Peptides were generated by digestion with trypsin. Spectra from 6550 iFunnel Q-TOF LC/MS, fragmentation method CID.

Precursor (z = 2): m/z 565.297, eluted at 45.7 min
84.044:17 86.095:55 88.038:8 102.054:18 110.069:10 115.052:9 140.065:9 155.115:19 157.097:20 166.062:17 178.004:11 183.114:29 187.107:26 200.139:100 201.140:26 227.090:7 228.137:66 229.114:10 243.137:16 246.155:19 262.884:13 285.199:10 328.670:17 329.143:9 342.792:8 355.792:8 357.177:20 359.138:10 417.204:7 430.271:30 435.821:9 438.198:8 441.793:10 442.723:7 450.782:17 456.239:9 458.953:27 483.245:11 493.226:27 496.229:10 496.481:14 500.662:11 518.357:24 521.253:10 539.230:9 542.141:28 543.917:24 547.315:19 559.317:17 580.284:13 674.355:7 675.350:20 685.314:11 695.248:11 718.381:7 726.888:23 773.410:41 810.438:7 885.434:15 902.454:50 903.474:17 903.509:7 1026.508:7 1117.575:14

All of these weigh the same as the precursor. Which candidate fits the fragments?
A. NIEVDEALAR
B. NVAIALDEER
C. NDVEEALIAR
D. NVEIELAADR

It's A: NIEVDEALAR. Matching the b and y ions to the spectrum gives 9 for A, 0 for B, 2 for C and 2 for D.

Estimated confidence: 0.99
Ions assigned:
mz,ion
84.044,Imm-E-H2O
86.095,Imm-L/I
88.038,Imm-D
102.054,Imm-E
200.139,a2
228.137,b2
246.155,y2
328.670,y6-H2O++
357.177,b3
430.271,y4
442.723,y8-H2O++
456.239,b4
559.317,y5
674.355,y6
773.410,y7
885.434,y8-NH3
902.454,y8